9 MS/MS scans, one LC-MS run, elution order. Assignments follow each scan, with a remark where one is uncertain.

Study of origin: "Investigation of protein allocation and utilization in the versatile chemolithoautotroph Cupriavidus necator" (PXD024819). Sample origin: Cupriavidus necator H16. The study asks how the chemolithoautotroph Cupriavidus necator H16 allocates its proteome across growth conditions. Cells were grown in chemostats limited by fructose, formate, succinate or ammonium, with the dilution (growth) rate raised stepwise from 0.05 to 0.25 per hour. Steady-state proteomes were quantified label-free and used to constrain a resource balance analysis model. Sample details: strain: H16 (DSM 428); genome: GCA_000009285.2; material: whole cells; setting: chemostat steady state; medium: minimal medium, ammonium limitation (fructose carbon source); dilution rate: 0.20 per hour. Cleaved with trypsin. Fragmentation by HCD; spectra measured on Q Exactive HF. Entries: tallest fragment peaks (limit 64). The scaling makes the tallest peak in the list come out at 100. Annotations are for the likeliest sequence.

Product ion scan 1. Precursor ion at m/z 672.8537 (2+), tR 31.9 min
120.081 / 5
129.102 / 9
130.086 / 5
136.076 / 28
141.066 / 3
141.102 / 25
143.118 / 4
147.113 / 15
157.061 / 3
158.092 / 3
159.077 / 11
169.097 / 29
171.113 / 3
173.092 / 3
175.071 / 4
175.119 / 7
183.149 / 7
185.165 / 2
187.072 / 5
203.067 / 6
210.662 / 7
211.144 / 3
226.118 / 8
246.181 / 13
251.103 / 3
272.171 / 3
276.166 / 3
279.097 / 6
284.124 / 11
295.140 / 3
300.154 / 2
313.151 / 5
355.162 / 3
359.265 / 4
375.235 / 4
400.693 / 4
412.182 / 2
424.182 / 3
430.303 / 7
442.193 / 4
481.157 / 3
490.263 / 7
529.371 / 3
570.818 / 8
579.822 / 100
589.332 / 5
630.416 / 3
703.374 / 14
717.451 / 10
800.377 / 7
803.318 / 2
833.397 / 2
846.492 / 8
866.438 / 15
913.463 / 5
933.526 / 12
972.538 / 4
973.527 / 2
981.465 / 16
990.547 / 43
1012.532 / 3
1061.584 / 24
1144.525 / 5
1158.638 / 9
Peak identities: 129.10 y1-H2O, 130.09 y1-NH3, 141.10 internal AP-CO, 143.12 internal VA-CO, 147.11 y1, 159.08 a2, 169.10 internal AP, 171.11 internal VA, 187.07 b2, 226.12 internal PAG, 246.18 y2, 284.12 b3, 313.15 internal PAGS, 355.16 b4, 359.27 y3, 412.18 b5, 430.30 y4, 442.19 internal PAGSE, 529.37 y5, 570.82 y12-H2O(2+), 579.82 y12(2+), 630.42 y6, 717.45 y7, 846.49 y8, 933.53 y9, 972.54 y10-H2O, 973.53 y10-NH3, 990.55 y10, 1061.58 y11, 1158.64 y12
Match: N(deam)APAGSESTVAIVK, very high

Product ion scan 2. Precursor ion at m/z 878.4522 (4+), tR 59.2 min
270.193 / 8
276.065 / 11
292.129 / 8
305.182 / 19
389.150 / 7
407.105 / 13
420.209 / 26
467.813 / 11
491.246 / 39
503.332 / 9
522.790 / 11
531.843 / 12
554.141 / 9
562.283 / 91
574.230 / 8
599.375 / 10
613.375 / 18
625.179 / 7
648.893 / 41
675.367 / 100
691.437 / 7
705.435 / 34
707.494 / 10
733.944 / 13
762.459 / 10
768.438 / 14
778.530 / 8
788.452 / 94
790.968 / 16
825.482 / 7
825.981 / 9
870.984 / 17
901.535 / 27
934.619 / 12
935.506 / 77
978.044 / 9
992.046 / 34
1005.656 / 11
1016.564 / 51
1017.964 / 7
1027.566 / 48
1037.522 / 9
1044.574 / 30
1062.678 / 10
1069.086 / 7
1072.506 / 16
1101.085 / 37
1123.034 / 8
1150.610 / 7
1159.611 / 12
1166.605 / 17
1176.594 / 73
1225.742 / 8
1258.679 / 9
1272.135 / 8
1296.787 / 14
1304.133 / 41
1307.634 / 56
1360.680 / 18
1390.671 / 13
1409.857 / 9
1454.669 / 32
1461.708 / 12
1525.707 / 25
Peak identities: 270.19 b2, 276.07 internal C(cam)D, 292.13 internal AGY, 305.18 y3, 389.15 internal C(cam)DI, 407.11 internal MC(cam)D, 420.21 y4, 467.81 b9(2+), 491.25 y5, 503.33 b10(2+), 531.84 b11(2+), 554.14 internal M(ox)MC(cam)D, 562.28 y6, 613.38 b12(2+), 648.89 b13(2+), 675.37 y7, 705.44 b14(2+), 707.49 b6, 733.94 b15(2+), 762.46 b16(2+), 778.53 b7, 788.45 y8, 790.97 b17(2+), 870.98 b18(2+), 901.54 y9, 934.62 b9, 935.51 b19(2+), 992.05 b20(2+), 1005.66 b10, 1016.56 y10, 1027.57 b21(2+), 1062.68 b11, 1101.09 b22(2+), 1166.61 b23(2+), 1176.59 y11, 1225.74 b12, 1296.79 b13, 1304.13 b25(2+), 1307.63 y12, 1360.68 b26(2+), 1390.67 y13-CH4SO, 1409.86 b14, 1454.67 y13, 1461.71 y14-CH4SO, 1525.71 y14
Match: IRKPVIAGVAGYALGGGC(cam)ELAM(ox)MC(cam)DIIIAADSAK isolated at M+3, very high

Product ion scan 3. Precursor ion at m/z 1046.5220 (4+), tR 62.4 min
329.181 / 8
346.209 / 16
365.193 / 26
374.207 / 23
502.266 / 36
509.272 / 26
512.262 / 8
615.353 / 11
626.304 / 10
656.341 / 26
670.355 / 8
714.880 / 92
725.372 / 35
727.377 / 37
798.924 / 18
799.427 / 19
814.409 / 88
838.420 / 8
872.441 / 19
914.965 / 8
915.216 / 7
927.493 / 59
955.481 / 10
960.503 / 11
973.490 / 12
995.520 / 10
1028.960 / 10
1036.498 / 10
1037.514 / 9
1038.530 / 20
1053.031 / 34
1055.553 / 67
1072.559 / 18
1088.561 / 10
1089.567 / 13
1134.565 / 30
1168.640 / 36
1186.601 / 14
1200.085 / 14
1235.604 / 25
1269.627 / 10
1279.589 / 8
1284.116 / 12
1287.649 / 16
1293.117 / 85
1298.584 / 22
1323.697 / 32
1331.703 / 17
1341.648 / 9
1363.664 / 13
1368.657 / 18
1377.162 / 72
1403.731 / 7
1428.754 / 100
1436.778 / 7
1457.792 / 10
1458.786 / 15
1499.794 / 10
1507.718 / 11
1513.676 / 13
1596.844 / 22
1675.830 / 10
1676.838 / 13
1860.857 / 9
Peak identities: 329.18 y3-NH3, 346.21 y3, 365.19 b3, 374.21 internal PYL, 502.27 internal PYLQ, 509.27 y4, 512.26 b4, 615.35 internal PYLQL, 626.30 b5, 656.34 y5, 670.36 internal PAPYLQ, 714.88 y12(2+), 725.37 b6, 727.38 y6, 798.92 y14(2+), 799.43 y14(2+) 13C, 814.41 y7, 872.44 b7, 927.49 y8, 955.48 b8-H2O, 973.49 b8, 995.52 b18(2+), 1038.53 y9-NH3, 1053.03 b19(2+), 1055.55 y9, 1072.56 b9, 1134.57 b20(2+), 1168.64 y10, 1186.60 b10, 1200.09 b21(2+), 1235.60 b22(2+), 1269.63 b11-H2O, 1284.12 b23-H2O(2+), 1287.65 b11, 1293.12 b23(2+), 1331.70 y11, 1341.65 b24(2+), 1368.66 b25-NH3(2+), 1377.16 b25(2+), 1428.75 y12, 1499.79 y13, 1596.84 y14, 1675.83 b30-NH3(2+)
Match: VHQFNVFTVNTPVQHGLADYMADPAPYLQLSAFYQAK isolated at M+2, very high

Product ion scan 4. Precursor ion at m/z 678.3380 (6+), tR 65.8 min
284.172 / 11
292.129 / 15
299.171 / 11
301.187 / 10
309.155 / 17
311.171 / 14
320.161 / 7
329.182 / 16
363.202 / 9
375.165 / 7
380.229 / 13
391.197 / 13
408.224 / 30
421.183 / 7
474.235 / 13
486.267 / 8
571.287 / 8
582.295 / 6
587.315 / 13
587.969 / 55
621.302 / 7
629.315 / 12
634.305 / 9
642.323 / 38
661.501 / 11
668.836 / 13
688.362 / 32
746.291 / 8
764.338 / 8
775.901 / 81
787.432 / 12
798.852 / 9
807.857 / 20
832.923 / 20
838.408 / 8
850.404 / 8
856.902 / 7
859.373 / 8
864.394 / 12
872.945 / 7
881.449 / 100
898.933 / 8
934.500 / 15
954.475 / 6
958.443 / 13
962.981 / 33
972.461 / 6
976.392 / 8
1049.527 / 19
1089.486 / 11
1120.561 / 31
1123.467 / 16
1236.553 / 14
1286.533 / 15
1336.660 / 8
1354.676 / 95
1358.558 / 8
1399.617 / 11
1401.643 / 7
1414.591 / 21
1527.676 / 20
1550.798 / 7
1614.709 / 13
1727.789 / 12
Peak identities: 284.17 y2, 292.13 internal GAY, 299.17 internal AAGV, 301.19 a4, 309.16 internal PNP, 311.17 b4-H2O, 320.16 internal GVY, 329.18 b4, 375.17 internal YPN, 391.20 internal AGVY, 408.22 internal PNPV, 421.18 internal PHAD, 474.24 b5-H2O, 486.27 y4, 587.32 y5, 587.97 y16(3+), 621.30 b6-H2O, 629.32 y11(2+), 642.32 y17(3+), 668.84 y12-H2O(2+), 688.36 y6, 775.90 y14(2+), 787.43 y7, 798.85 b15-H2O(2+), 807.86 b15(2+), 832.92 y15(2+), 864.39 b16(2+), 881.45 y16(2+), 934.50 y8, 954.48 y17-NH3(2+), 962.98 y17(2+), 1049.53 y9, 1120.56 y10, 1336.66 y12-H2O, 1354.68 y12, 1550.80 y14, 1614.71 b15, 1727.79 b16
Match: SIGAYFMVDMAHYAGLIAAGVYPNPVPHADFVTTTTHK isolated at M+2, high

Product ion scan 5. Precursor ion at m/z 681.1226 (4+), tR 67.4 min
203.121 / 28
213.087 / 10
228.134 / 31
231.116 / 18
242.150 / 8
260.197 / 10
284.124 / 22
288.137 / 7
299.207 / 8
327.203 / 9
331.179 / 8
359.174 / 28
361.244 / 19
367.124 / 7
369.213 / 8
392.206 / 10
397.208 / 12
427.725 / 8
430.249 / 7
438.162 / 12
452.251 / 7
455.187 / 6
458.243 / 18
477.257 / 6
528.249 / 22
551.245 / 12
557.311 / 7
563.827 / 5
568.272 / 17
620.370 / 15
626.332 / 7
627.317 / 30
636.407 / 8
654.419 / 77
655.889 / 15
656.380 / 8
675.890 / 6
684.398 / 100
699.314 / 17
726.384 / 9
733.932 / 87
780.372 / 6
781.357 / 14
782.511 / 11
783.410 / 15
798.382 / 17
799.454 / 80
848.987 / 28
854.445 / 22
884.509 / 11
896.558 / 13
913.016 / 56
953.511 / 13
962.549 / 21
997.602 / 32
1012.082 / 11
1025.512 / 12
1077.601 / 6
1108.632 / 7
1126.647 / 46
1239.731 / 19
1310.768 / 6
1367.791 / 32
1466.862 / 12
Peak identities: 203.12 internal MV-CO, 213.09 internal N(deam)P, 228.13 internal VGA, 231.12 internal MV, 242.15 internal GAI, 260.20 y2, 288.14 internal MVG, 327.20 internal VVGA, 359.17 internal GAVM, 361.24 y3, 367.12 b4-NH3, 438.16 b5-NH3, 455.19 b5, 551.25 b6-NH3, 563.83 y10(2+), 568.27 b6, 620.37 y11(2+), 626.33 internal PNALMV, 636.41 y6-H2O, 654.42 y6, 655.89 y12(2+), 675.89 y13-NH3(2+), 684.40 y13(2+), 699.31 b7, 733.93 y14(2+), 780.37 b8-H2O, 781.36 b8-NH3, 782.51 y7, 798.38 b8, 799.45 y15(2+), 848.99 y16(2+), 884.51 y17(2+), 896.56 y8, 913.02 y18(2+), 962.55 y19(2+), 997.60 y9, 1012.08 y20(2+), 1025.51 b11, 1077.60 y21(2+), 1108.63 y10-H2O, 1126.65 y10, 1239.73 y11, 1310.77 y12, 1367.79 y13, 1466.86 y14
Match: GN(deam)PNALMVVGAVMVGAIETNKPPVTLK, moderate / GNPN(deam)ALMVVGAVMVGAIETNKPPVTLK, very low
The fragments leave the site open.

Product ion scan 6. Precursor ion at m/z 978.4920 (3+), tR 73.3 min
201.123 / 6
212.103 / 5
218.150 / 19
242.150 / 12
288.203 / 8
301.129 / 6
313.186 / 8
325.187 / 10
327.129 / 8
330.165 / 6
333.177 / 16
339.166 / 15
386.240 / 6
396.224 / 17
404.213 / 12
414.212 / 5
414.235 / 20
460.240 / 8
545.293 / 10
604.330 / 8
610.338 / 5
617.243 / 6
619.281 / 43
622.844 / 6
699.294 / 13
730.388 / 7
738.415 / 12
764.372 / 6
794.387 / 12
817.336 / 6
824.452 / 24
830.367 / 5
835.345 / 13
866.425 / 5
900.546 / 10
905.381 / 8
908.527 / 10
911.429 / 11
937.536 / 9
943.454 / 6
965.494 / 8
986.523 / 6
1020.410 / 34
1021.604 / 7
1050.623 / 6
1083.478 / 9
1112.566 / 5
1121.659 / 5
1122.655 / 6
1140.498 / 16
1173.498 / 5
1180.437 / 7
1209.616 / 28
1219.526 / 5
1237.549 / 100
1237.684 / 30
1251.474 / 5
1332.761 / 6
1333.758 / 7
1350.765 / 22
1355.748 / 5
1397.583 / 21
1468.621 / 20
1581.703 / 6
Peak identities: 201.12 y2-NH3, 212.10 internal PN, 218.15 y2, 242.15 b3, 313.19 b4, 325.19 internal PNI, 327.13 internal PGGD, 330.17 internal LTD, 333.18 y3, 386.24 a5, 396.22 b5-H2O, 404.21 y4, 414.24 b5, 604.33 y6, 619.28 y12(2+), 699.29 y13(2+), 738.42 b8, 908.53 b10, 911.43 y8, 1021.60 b11, 1083.48 y10, 1122.66 b12, 1140.50 y11, 1237.55 y12, 1237.68 b13, 1332.76 b14-H2O, 1333.76 b14-H2O 13C, 1350.77 b14, 1397.58 y13, 1468.62 y14, 1581.70 y15
Match: AGLATPNIGLLTDIIAC(cam)PGGDFC(cam)SLAN(deam)AK isolated at M+2, high

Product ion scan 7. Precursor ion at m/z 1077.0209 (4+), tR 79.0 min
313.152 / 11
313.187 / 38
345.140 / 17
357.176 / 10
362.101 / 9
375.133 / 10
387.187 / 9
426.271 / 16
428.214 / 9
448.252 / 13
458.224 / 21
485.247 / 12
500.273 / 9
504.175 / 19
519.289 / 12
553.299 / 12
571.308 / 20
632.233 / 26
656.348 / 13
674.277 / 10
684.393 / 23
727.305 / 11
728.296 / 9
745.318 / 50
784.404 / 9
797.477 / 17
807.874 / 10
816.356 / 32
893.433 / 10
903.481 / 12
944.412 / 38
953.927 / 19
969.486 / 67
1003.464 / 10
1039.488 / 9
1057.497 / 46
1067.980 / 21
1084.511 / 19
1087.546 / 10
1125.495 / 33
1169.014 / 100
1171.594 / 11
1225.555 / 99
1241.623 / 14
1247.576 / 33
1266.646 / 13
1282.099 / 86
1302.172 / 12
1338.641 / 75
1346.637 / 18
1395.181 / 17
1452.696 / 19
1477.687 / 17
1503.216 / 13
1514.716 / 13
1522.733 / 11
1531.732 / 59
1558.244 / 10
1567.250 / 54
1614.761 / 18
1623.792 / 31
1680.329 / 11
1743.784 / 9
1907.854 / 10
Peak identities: 313.19 internal QLA, 345.14 internal AGTD, 357.18 internal DQL, 362.10 internal DMD, 375.13 internal MDQ, 387.19 internal GTDI, 426.27 internal LAQI, 428.21 internal DQLA, 448.25 y4, 485.25 y9(2+), 504.18 b5, 519.29 y5, 632.23 b6, 656.35 y6, 727.31 b7-H2O, 728.30 b7-NH3, 745.32 b7, 784.40 y7, 807.87 y14(2+), 816.36 b8, 944.41 b9, 953.93 y16(2+), 969.49 y9, 1003.46 y17(2+), 1039.49 b10-H2O, 1057.50 b10, 1067.98 y18(2+), 1084.51 y10, 1125.50 y19(2+), 1169.01 y20(2+), 1225.56 y21(2+), 1241.62 b12, 1247.58 y11, 1282.10 y22(2+), 1338.64 y23(2+), 1346.64 y12, 1395.18 y24(2+), 1452.70 y25(2+), 1477.69 y13, 1503.22 y26(2+), 1514.72 b15, 1522.73 y27-H2O(2+), 1531.73 y27(2+), 1558.24 y28-H2O(2+), 1567.25 y28(2+), 1623.79 y29(2+), 1680.33 y30(2+), 1743.78 y15
Match: AADMDQLAQILAGTDILLLSDEVYEHMVYDGQQHASVSR isolated at M+2, very high

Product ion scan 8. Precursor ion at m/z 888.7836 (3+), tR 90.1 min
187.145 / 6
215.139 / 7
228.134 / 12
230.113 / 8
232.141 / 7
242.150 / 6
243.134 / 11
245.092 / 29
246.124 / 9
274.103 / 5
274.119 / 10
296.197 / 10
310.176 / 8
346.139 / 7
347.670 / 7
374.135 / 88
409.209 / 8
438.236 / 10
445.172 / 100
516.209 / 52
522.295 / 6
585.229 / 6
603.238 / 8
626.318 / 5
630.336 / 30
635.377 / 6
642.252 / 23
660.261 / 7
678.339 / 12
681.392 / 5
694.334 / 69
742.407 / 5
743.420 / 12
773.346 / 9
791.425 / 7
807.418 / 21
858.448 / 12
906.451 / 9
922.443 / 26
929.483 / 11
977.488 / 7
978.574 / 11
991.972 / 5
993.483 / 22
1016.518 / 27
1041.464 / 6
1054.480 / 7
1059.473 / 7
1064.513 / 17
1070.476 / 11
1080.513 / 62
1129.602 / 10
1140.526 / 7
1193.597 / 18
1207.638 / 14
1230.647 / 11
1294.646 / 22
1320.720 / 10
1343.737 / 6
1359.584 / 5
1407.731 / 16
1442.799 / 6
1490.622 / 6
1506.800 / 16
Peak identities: 187.15 internal LT-CO, 215.14 internal LT, 230.11 internal AAS, 232.14 y2, 242.15 internal GLA, 245.09 b2, 274.10 internal SAD, 346.14 a3, 347.67 y6(2+), 374.14 b3, 445.17 b4, 516.21 b5, 585.23 b6-H2O, 603.24 b6, 630.34 y6-CH4SO, 642.25 b7-H2O, 660.26 b7, 694.33 y6, 743.42 y7-CH4SO, 773.35 b8, 807.42 y7, 858.45 y8-CH4SO, 922.44 y8, 929.48 y9-CH4SO, 993.48 y9, 1016.52 y10-CH4SO, 1041.46 b11-H2O, 1059.47 b11, 1080.51 y10, 1129.60 y11-CH4SO, 1140.53 b12-H2O, 1193.60 y11, 1230.65 y12-CH4SO, 1294.65 y12, 1343.74 y13-CH4SO, 1407.73 y13, 1442.80 y14-CH4SO, 1506.80 y14
Match: FN(-nh3)EAASGLANTVVLTISADLPFAM(ox)GR, moderate

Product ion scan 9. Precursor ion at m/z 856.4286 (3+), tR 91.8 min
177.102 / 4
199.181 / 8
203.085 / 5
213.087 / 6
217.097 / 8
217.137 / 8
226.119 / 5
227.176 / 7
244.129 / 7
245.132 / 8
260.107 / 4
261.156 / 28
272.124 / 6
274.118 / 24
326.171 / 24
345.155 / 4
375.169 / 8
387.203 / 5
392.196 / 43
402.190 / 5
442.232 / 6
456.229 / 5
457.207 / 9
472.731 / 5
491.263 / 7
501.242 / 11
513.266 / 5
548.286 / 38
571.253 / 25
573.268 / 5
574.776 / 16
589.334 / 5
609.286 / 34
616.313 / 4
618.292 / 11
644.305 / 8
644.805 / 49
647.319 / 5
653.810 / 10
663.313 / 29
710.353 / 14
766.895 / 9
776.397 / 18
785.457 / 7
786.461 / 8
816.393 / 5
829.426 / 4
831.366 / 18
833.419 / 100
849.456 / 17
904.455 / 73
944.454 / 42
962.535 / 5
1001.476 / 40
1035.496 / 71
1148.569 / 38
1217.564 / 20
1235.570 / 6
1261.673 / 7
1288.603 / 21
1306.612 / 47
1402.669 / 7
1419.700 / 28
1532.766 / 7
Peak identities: 199.18 internal LL-CO, 203.09 internal MA, 213.09 b2, 217.14 internal LM-CO, 227.18 internal LL, 244.13 y2-NH3, 245.13 internal LM, 260.11 internal MAG, 261.16 y2, 272.12 internal DGV, 326.17 b3, 375.17 y3-NH3, 392.20 y3, 456.23 internal PLMN, 457.21 b4, 491.26 y4, 548.29 y5, 571.25 b5, 663.31 y6, 776.40 y7, 816.39 y8-NH3, 831.37 b7, 833.42 y8, 904.46 y9, 944.45 b8, 1001.48 b9, 1035.50 y10, 1217.56 b11-H2O, 1235.57 b11, 1261.67 y12, 1288.60 b12-H2O, 1306.61 b12, 1402.67 b13-NH3, 1419.70 b13
Match: DPLMNPYLGFSALLMAGLDGVMNK, moderate / PDLMNPYLGFSALLMAGLDGVMNK, very low
The order of two neighbouring residues is in doubt.